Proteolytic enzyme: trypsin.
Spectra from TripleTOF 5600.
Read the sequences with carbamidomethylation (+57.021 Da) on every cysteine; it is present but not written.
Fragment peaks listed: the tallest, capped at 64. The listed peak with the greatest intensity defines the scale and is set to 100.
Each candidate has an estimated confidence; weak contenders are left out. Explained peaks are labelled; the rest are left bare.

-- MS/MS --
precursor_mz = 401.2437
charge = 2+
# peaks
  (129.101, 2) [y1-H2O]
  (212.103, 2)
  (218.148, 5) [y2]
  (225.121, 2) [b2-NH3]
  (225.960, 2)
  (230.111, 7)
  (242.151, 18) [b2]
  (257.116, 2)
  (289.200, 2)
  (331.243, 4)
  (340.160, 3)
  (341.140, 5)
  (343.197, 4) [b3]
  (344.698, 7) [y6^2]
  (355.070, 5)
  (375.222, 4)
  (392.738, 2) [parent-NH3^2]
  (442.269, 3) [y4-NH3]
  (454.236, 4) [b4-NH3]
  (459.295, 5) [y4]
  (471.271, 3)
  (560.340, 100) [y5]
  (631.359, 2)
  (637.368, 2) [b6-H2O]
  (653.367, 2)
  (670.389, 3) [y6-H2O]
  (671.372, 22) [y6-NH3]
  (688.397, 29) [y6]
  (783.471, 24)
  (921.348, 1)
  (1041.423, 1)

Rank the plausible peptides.
LQTQLAK, 0.95

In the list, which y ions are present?
y2, y4, y5 and y6.